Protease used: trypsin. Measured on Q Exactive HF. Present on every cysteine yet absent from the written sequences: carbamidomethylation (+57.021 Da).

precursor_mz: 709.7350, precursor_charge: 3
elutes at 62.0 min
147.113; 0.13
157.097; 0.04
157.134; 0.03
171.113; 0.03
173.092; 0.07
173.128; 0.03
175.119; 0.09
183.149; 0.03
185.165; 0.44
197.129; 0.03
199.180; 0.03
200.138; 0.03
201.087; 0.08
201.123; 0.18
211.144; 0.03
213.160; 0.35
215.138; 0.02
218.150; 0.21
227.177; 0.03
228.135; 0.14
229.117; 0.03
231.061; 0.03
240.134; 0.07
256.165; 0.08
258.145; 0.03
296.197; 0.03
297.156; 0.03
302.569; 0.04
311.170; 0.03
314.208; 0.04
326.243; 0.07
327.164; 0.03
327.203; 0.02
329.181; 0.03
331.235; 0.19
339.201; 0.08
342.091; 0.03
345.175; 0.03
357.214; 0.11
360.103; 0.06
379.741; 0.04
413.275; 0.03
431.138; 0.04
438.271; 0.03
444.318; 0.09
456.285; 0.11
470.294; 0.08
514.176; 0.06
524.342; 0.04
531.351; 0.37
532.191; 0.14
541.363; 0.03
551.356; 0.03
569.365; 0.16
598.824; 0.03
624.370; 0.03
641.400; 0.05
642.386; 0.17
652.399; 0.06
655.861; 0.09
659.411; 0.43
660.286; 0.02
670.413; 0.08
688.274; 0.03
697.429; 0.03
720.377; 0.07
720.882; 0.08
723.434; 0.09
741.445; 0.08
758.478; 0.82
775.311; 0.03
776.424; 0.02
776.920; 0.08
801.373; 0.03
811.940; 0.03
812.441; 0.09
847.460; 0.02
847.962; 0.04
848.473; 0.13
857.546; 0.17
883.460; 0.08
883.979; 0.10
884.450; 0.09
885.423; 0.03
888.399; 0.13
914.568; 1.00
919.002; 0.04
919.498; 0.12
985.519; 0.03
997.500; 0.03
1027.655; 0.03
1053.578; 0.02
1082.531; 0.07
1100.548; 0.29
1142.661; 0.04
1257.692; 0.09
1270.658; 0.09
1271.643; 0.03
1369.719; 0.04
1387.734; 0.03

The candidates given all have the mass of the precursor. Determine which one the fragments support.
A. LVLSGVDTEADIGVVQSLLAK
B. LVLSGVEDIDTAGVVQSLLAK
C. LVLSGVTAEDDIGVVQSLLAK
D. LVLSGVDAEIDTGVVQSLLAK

Candidate C. How many b and y ions match? 21 for A, 17 for B, 23 for C and 17 for D.

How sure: 0.99
Peak identities: 147.113: y1, 157.097: GV internal, 171.113: IG internal, 173.092: TA internal, 185.165: a2, 199.180: LL-CO internal, 200.138: y2-H2O, 201.087: AE internal, 201.123: y2-NH3, 213.160: b2, 218.150: y2, 227.177: LL internal, 228.135: VQ internal, 229.117: DI internal, 231.061: DD internal, 240.134: LSG-H2O internal, 256.165: GVV internal, 258.145: LSG internal, 311.170: QSL-H2O internal, 314.208: y3-NH3, 326.243: b3, 327.203: VVQ internal, 329.181: QSL internal, 331.235: y3, 342.091: EDD-H2O internal, 345.175: SGVT internal, 357.214: VLSG internal, 360.103: EDD internal, 379.741: y7^2, 413.275: b4, 431.138: AEDD internal, 444.318: y4, 470.294: b5, 531.351: y5, 551.356: b6-H2O, 569.365: b6, 641.400: y6-H2O, 642.386: y6-NH3, 652.399: b7-H2O, 659.411: y6, 670.413: b7, 720.882: y14-NH3^2, 723.434: b8-H2O, 741.445: b8, 758.478: y7, 857.546: y8, 914.568: y9, 985.519: b10, 1027.655: y10, 1082.531: b11-H2O, 1100.548: b11, 1257.692: y12, 1270.658: b13, 1369.719: b14